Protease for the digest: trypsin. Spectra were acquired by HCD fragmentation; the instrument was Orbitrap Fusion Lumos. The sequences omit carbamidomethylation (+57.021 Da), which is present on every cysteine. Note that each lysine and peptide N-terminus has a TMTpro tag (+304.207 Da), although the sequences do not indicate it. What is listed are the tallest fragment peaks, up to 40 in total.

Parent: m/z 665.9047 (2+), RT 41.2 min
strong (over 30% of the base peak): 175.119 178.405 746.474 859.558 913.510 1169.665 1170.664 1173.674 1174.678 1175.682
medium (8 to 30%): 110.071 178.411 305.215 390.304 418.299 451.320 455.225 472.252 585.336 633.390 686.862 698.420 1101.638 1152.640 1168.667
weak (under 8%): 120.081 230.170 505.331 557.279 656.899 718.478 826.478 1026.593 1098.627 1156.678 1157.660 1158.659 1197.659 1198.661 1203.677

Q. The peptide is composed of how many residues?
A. Peptide length = 9 residues.

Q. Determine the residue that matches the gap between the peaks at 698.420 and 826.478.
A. For a gap of 128.058, the match is glutamine (Q), with residue mass 128.059.

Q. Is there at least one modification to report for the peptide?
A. No.

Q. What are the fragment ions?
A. y1 at 175.12; intact tag at 305.22; a1 at 390.30; b1 at 418.30; y4-NH3 at 455.23; y4 at 472.25; b2 at 505.33; y5 at 585.34; b3 at 633.39; precursor-H2O^2 at 656.90; y6 at 698.42; a4 at 718.48; b4 at 746.47; y7 at 826.48; b5 at 859.56; y8 at 913.51

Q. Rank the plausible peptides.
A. {"LSQLLPAER": 0.99}

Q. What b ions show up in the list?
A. b1, b2, b3, b4 and b5.

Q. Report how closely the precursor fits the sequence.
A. m/z calculated: 665.9043. Resulting error: +0.6 ppm.

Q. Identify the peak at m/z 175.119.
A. The ion at m/z 175.119 is y1, corresponding to the last residue (R), charge 1+.

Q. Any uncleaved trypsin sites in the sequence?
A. None present.